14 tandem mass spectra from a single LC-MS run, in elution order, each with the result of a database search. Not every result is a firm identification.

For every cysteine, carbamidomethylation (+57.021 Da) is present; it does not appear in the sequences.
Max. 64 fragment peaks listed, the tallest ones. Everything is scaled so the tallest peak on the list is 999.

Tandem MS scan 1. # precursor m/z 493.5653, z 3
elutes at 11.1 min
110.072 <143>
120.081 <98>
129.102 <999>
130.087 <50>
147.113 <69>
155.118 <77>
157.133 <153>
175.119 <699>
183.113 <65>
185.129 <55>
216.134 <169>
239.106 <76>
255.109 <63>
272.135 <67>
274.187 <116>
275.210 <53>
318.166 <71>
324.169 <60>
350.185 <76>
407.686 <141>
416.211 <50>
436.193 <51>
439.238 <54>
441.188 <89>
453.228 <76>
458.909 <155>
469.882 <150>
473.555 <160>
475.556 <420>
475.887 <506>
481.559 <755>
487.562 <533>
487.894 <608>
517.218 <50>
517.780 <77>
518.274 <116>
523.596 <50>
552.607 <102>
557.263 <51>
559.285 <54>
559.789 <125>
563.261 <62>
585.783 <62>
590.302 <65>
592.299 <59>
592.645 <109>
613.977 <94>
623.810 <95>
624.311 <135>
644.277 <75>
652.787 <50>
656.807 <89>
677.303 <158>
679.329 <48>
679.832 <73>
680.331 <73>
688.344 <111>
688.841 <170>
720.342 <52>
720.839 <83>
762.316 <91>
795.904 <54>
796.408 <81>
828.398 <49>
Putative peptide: GGGFGDRDRDRDR (90%)
Theoretical neutral mass: 1477.6770 Da | Precursor mass error: -2.0 ppm
Peak identities:
immonium F: 120.081
y1: 175.119
y2-H2O: 272.135
y5-H2O++: 350.185
prec-H2O+++: 487.562
prec-NH3+++: 487.894
b10++: 517.218
b12-NH3++: 644.277
b12++: 652.787
b8: 762.316

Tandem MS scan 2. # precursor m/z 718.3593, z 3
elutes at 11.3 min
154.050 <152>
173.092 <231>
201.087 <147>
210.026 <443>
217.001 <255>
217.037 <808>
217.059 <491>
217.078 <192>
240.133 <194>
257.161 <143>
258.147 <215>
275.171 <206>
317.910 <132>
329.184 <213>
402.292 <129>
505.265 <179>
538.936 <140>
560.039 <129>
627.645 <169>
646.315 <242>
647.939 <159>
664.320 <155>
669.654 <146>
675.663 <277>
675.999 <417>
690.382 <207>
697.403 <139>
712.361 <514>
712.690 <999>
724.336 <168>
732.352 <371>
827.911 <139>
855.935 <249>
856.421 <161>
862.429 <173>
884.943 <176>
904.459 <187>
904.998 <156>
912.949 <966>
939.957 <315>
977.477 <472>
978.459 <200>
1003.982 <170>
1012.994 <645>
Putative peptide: KAEGGGGGGRPGAPAAGDGKTEQK (90%)
Theoretical neutral mass: 2152.0621 Da | Precursor mass error: -2.8 ppm
Peak identities:
int(AE-CO): 173.092
int(AE): 201.087
int(APA): 240.133
y2-H2O: 257.161
y2-NH3: 258.147
y2: 275.171
b3: 329.184
y4: 505.265
y23+++: 675.663
y23+++ 13C: 675.999
y6: 690.382
prec-H2O+++: 712.361
prec-NH3+++: 712.690
b18++: 732.352
y19++: 855.935
y8: 862.429
y21++: 912.949
b22++: 939.957
y22++: 977.477
b23++: 1003.982
y23++: 1012.994

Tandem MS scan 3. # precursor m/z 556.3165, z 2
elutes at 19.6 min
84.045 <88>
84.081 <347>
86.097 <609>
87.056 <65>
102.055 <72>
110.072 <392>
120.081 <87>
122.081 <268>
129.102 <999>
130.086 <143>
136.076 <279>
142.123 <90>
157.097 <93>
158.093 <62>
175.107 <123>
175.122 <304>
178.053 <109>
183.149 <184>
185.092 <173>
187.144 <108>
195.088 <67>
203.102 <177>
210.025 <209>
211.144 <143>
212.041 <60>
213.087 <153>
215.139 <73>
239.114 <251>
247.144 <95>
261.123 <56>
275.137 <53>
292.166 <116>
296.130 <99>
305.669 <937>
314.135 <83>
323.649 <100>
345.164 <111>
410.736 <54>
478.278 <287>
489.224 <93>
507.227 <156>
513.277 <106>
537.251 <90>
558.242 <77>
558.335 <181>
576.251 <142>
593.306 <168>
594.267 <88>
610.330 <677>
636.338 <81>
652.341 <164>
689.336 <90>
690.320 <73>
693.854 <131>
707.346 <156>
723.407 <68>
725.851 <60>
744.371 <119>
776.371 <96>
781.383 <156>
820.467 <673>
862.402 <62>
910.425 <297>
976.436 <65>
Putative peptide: KYPLPPPSGR (99%)
Theoretical neutral mass: 1110.6186 Da | Precursor mass error: -0.1 ppm
Peak identities:
immonium K-NH3: 84.081
immonium L/I: 86.097
immonium Y: 136.076
y1-NH3: 158.093
y1: 175.122
b2-NH3: 275.137
b2: 292.166
y6++: 305.669
y8++: 410.736
y5: 513.277
y6-NH3: 593.306
y6: 610.330
y7: 723.407
y8: 820.467

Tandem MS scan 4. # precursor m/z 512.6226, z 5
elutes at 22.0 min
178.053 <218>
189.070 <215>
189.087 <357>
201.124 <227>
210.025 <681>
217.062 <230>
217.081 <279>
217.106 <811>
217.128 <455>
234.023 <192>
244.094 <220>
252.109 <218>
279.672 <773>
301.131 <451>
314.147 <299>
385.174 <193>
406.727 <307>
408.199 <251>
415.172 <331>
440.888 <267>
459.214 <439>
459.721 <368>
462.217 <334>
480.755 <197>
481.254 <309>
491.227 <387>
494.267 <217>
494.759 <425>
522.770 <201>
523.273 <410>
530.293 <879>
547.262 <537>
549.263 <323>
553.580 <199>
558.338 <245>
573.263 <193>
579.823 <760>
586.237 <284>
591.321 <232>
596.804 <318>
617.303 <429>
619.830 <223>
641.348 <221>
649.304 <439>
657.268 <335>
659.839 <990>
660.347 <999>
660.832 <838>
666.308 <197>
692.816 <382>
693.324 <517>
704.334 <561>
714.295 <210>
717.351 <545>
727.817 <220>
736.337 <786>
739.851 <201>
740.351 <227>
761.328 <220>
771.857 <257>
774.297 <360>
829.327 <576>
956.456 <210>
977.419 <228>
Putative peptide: GMGGHGYGGAGDASSGFHGGHFVHM[Oxidation]R (90%)
Theoretical neutral mass: 2558.0716 Da | Precursor mass error: +1.9 ppm
Peak identities:
b2: 189.070
y3: 459.214
y12+++: 462.217
y13+++: 491.227
y9++: 547.262
y11-CH4SO++: 617.303
y11++: 649.304
y12++: 692.816
y12++ 13C: 693.324
y13-CH4SO++: 704.334
y13-NH3++: 727.817
y13++: 736.337
y14++: 771.857
b9: 774.297
y8: 956.456

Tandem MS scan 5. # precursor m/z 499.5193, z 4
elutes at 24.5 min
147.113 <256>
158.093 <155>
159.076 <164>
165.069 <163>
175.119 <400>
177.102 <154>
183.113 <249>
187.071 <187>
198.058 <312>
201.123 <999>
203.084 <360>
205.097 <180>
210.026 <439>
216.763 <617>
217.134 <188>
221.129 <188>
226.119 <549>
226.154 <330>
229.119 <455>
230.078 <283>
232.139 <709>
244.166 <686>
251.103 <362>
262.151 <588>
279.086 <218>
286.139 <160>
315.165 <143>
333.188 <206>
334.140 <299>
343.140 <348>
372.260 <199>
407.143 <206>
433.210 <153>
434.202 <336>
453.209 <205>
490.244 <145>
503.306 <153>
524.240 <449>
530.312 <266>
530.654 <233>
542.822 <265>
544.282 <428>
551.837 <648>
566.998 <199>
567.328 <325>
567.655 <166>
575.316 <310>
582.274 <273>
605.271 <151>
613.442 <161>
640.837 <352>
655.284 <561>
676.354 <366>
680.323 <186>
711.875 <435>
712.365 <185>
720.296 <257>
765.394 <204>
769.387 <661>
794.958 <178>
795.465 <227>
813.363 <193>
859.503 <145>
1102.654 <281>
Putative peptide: MM[Oxidation]QPFNKPSGTFIKKPK (60%); or M[Oxidation]MQPFNKPSGTFIKKPK (40%)
Peak identities (best match):
y1: 147.113
y2-H2O: 226.154
y2: 244.166
b2: 279.086
y3: 372.260
b3: 407.143
y9++: 503.306
y14+++: 530.312
y10-H2O++: 542.822
y10++: 551.837
y5: 613.442
y14++: 794.958
y14++ 13C: 795.465
y10: 1102.654

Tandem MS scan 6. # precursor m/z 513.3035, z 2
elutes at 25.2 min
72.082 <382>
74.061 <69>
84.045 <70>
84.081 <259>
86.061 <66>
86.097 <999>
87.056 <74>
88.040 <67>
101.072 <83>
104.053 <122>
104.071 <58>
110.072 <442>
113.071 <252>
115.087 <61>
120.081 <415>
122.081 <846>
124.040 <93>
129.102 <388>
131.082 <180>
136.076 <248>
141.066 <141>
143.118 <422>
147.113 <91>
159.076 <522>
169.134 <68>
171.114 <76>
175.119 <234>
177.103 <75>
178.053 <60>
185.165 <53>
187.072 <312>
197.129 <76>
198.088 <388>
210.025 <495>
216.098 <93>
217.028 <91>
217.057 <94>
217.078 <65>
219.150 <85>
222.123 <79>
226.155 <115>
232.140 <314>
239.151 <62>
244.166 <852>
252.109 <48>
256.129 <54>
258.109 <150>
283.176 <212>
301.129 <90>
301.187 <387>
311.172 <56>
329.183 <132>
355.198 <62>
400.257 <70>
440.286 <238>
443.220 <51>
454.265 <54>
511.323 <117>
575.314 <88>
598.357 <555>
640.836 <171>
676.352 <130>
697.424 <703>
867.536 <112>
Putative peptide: GTGIVSAPVPK (99%)
Theoretical neutral mass: 1024.5917 Da | Precursor mass error: +0.7 ppm
Peak identities:
immonium V: 72.082
immonium T: 74.061
immonium K-NH3: 84.081
immonium L/I: 86.097
y1-H2O: 129.102
a2: 131.082
b2-H2O: 141.066
int(GI-CO): 143.118
y1: 147.113
b2: 159.076
int(PV-CO): 169.134
int(GI): 171.114
int(PV): 197.129
b3-H2O: 198.088
b3: 216.098
y2-H2O: 226.155
y2: 244.166
int(SAP): 256.129
a4: 301.187
b4-H2O: 311.172
b4: 329.183
int(VSAP): 355.198
y4: 440.286
y5: 511.323
y6: 598.357
y7: 697.424
y9: 867.536

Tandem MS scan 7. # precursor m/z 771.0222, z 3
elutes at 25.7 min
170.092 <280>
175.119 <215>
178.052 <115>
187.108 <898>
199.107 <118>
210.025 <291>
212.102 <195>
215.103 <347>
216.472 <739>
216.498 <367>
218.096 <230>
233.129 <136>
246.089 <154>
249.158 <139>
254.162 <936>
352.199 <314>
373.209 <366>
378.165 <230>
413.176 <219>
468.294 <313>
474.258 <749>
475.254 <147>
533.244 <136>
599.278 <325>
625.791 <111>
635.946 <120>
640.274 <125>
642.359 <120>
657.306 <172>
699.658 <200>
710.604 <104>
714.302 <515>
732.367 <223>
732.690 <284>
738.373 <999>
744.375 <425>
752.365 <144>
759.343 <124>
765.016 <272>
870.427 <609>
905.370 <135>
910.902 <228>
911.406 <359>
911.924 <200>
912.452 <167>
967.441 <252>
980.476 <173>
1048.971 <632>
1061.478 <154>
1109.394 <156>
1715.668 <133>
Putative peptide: DVYLSPRDDGYSTKDSYSSR (90%)
Theoretical neutral mass: 2310.0400 Da | Precursor mass error: +2.0 ppm
Peak identities:
y1: 175.119
a2: 187.108
b2: 215.103
b3: 378.165
y5: 599.278
y11++: 625.791
y18+++: 699.658
y6: 714.302
prec-H2O+++: 765.016
y16++: 910.902
y16++ 13C: 911.406
y17++: 967.441
y18++: 1048.971
b9: 1061.478

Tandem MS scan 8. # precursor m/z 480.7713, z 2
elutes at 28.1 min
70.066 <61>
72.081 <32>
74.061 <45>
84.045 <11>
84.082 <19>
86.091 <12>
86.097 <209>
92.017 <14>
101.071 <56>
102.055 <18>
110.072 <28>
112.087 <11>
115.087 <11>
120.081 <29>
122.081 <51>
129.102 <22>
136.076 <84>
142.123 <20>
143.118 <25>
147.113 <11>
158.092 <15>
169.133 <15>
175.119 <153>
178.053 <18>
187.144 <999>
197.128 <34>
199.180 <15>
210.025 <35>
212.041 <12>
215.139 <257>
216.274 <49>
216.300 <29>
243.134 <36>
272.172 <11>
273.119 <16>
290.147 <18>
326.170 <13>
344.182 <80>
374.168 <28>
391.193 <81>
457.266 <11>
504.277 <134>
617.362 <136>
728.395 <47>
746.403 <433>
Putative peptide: TLEEILSR (65%); or TLEIELSR (20%)
Peak identities (best match):
a1: 74.061
immonium E-H2O: 84.045
immonium L/I: 86.097
immonium E: 102.055
immonium R-NH3: 112.087
y1-NH3: 158.092
y1: 175.119
a2: 187.144
b2-H2O: 197.128
b2: 215.139
int(LE): 243.134
b3-H2O: 326.170
b3: 344.182
y5: 617.362
y6-H2O: 728.395
y6: 746.403

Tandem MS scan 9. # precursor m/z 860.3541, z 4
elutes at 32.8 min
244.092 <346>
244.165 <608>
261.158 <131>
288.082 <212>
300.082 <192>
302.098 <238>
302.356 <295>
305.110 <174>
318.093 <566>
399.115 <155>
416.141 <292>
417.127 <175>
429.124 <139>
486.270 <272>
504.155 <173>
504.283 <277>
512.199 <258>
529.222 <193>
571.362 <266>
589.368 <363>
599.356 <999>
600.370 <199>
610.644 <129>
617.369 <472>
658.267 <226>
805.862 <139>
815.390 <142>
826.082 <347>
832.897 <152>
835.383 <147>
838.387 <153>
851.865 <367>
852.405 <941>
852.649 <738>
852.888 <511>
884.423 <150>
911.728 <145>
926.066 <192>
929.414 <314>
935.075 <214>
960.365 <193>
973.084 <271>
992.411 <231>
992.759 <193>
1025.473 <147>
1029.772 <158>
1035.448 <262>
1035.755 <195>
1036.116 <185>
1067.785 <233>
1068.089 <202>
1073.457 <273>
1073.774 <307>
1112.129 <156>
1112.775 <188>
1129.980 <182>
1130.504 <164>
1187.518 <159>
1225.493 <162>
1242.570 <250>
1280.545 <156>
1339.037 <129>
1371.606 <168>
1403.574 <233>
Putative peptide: GDDQLELIKDDEKEAEEGEDDRDSANGEDDS (90%)
Theoretical neutral mass: 3437.3986 Da | Precursor mass error: -3.3 ppm
Peak identities:
b3: 288.082
int(GED): 302.098
y3-H2O: 318.093
b4-NH3: 399.115
b4: 416.141
int(GEDD): 417.127
y5-H2O: 504.155
b5-NH3: 512.199
b5: 529.222
b6: 658.267
b8: 884.423
b25+++: 935.075
b26+++: 973.084
b29+++: 1073.457
b20++: 1129.980
b21++: 1187.518
b11: 1242.570
b12: 1371.606

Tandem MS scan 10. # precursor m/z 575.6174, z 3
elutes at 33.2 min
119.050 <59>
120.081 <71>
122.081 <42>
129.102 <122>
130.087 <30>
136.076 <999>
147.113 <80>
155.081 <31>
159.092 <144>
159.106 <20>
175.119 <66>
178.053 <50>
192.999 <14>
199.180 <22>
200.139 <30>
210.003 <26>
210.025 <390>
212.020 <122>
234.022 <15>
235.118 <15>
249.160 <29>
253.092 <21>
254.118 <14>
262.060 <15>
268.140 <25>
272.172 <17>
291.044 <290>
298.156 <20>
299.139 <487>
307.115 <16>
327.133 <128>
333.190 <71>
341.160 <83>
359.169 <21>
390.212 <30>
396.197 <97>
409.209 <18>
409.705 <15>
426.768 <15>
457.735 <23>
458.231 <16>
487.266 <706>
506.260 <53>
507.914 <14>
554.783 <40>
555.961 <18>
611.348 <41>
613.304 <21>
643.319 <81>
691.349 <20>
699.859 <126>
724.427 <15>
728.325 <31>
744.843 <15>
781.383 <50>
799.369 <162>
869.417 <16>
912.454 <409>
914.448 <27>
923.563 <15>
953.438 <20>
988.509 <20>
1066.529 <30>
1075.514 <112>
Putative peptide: YYIADRLNNDPGWK (99%)
Theoretical neutral mass: 1723.8318 Da | Precursor mass error: -0.8 ppm
Peak identities:
y1-H2O: 129.102
y1-NH3: 130.087
immonium Y: 136.076
y1: 147.113
int(PG): 155.081
immonium W: 159.092
a2: 299.139
b2: 327.133
y2: 333.190
int(PGW): 341.160
y3: 390.212
y4: 487.266
y11++: 643.319
y12-NH3++: 691.349
y12++: 699.859
y13++: 781.383

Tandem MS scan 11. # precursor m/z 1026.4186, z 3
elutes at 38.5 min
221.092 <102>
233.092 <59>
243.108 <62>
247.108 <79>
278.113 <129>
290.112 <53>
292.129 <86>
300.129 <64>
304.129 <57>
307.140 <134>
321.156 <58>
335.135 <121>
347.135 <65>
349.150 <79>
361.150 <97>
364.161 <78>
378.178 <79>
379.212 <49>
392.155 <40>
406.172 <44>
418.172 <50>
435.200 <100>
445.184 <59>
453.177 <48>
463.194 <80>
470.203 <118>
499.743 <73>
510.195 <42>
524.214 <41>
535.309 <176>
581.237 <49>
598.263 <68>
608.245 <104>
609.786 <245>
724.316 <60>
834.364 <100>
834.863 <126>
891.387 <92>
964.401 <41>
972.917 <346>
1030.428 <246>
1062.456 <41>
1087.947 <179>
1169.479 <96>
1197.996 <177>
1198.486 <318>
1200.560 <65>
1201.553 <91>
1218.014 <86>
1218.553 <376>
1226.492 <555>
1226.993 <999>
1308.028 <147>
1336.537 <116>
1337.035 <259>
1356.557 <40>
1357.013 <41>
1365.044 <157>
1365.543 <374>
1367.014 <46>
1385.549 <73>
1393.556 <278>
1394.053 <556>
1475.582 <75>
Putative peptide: GAYGGGYGGYDDYNGYNDGYGFGSDRFGR (99%)
Theoretical neutral mass: 3076.2285 Da | Precursor mass error: +1.8 ppm
Peak identities:
int(YG): 221.092
int(YN): 278.113
b3: 292.129
a4: 321.156
int(YNG): 335.135
b4: 349.150
a5: 378.178
y3: 379.212
b5: 406.172
a6: 435.200
b6-H2O: 445.184
b6: 463.194
y9++: 499.743
y4: 535.309
b7-H2O: 608.245
y11++: 609.786
y13++: 724.316
y15++: 834.364
y15++ 13C: 834.863
y16++: 891.387
y17-NH3++: 964.401
y17++: 972.917
y18++: 1030.428
y19++: 1087.947
y20++: 1169.479
y21++: 1197.996
y11-H2O: 1200.560
y11-H2O 13C: 1201.553
y11: 1218.553
y22++: 1226.492
y22++ 13C: 1226.993
y23++: 1308.028
y24++: 1336.537
y24++ 13C: 1337.035
y25++: 1365.044
y25++ 13C: 1365.543
y26++: 1393.556
y26++ 13C: 1394.053

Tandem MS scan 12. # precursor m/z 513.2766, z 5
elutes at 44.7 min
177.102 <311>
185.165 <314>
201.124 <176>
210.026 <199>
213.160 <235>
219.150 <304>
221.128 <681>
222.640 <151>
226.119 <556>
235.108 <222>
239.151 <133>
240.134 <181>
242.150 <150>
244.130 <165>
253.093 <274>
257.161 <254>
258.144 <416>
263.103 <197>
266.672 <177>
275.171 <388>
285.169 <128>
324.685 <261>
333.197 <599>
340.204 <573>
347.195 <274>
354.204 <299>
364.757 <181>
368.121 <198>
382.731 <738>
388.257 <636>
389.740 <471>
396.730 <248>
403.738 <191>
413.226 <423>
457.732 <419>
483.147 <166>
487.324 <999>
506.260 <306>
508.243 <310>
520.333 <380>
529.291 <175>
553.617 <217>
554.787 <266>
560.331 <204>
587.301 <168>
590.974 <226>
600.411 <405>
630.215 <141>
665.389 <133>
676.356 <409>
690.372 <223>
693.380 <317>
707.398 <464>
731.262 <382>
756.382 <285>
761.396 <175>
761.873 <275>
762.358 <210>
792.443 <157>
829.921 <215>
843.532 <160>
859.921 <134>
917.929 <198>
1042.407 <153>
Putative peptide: EKEKSSLTNAEFEEIVQIVLQK (60%)
Peak identities:
b2-H2O: 240.134
y2-H2O: 257.161
b2: 258.144
y2: 275.171
y3: 388.257
y4: 487.324
y5: 600.411
b15-NH3++: 859.921

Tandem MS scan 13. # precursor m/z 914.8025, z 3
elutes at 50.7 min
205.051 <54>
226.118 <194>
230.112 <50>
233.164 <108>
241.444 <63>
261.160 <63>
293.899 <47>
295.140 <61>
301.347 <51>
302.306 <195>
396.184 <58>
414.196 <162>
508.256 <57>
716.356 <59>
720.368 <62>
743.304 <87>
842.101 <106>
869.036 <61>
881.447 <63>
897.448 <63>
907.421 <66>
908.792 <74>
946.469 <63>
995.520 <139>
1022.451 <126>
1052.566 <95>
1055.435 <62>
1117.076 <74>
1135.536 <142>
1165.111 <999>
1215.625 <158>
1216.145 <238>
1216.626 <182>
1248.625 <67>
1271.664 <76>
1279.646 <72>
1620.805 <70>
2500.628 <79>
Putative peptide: SPQTPELVEALAFREWTCPNLKR (60%)
Peak identities:
int(PQ): 226.118
int(QT): 230.112
b3-H2O: 295.140
b4-H2O: 396.184
b4: 414.196
y14++: 881.447
prec-H2O+++: 908.792
y16++: 995.520
y19++: 1165.111
y20++: 1215.625
y21++: 1279.646

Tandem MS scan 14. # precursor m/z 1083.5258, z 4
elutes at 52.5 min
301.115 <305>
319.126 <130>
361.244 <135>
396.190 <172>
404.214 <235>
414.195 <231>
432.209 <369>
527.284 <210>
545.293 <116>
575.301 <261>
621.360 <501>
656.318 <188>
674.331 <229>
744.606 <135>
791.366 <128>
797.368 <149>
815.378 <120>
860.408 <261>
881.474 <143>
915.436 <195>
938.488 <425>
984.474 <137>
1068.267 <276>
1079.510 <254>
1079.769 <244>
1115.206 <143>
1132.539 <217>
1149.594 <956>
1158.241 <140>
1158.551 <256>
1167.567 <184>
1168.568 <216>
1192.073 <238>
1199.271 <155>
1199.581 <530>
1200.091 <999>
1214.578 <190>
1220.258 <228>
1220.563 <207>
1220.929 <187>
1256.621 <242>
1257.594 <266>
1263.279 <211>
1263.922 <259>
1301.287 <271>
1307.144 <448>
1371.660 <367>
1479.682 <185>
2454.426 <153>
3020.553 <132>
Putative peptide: SSSGLLEWESKSDALETLGFLNHYQM[Oxidation]KNPNGPYPYTLK (90%)
Theoretical neutral mass: 4330.0892 Da | Precursor mass error: -3.5 ppm
Peak identities:
b4-H2O: 301.115
b4: 319.126
y3: 361.244
a5: 404.214
b5-H2O: 414.195
b5: 432.209
b6-H2O: 527.284
b6: 545.293
y10++: 575.301
y5: 621.360
y16+++: 656.318
b7: 674.331
b8: 860.408
y7: 881.474
y15++: 915.436
y8: 938.488
y10: 1149.594
y20++: 1199.581
y20++ 13C: 1200.091

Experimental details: Sample source (organism): Homo sapiens. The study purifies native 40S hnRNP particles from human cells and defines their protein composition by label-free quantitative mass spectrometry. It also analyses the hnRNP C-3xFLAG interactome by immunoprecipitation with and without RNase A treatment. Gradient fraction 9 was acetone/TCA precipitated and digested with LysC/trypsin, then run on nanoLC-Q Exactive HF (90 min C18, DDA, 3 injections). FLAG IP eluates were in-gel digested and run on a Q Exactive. Digestion: trypsin.